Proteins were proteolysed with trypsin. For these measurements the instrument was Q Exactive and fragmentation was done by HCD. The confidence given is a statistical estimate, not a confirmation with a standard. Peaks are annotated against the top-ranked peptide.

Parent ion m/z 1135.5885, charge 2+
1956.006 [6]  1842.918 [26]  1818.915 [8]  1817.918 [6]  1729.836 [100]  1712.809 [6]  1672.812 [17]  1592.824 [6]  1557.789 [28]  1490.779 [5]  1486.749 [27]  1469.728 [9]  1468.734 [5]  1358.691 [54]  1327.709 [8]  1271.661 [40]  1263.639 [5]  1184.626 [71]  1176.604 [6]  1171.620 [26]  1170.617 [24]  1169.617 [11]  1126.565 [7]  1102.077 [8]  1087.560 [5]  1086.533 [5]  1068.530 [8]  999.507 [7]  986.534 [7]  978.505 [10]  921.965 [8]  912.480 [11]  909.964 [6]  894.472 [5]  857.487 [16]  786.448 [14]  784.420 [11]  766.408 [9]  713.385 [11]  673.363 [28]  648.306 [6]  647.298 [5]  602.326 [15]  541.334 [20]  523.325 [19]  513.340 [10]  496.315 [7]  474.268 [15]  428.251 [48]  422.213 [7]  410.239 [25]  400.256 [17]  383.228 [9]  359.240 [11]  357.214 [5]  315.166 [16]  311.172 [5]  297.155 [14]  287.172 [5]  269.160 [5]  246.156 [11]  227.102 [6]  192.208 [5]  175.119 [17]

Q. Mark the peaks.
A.
m/z 1729.836: y17
m/z 1184.626: y11
m/z 1358.691: y13
m/z 428.251: b5
m/z 1271.661: y12
m/z 673.363: y6
m/z 1557.789: y15
m/z 1486.749: y14
m/z 1842.918: y18
m/z 410.239: b5-H2O
m/z 541.334: b6
m/z 523.325: b6-H2O
m/z 1672.812: y16
m/z 400.256: a5
m/z 175.119: y1
m/z 857.487: y8
m/z 315.166: b4
m/z 602.326: y5
m/z 474.268: y4
m/z 297.155: b4-H2O
m/z 786.448: y7
m/z 246.156: y2
m/z 359.240: y3
m/z 784.420: b9
m/z 713.385: b8
m/z 912.480: b10
m/z 513.340: a6
m/z 978.505: y19^2+
m/z 766.408: b9-H2O
m/z 1469.728: y14-NH3
m/z 921.965: y18^2+
m/z 1068.530: b12-H2O
m/z 986.534: y9
m/z 999.507: b11
m/z 1956.006: y19
m/z 1712.809: y17-NH3
m/z 1086.533: b12
m/z 894.472: b10-H2O
m/z 287.172: a4
m/z 1468.734: y14-H2O
m/z 357.214: internal GSVL

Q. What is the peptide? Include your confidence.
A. AGSVLIGDAQSSPTEALAQDIAR - 0.99

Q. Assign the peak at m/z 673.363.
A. m/z 673.363 corresponds to y6, i.e. the last 6 residues (AQDIAR), charge 1+.

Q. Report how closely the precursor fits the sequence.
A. The calculated m/z is 1135.5848, so the error is +3.3 ppm.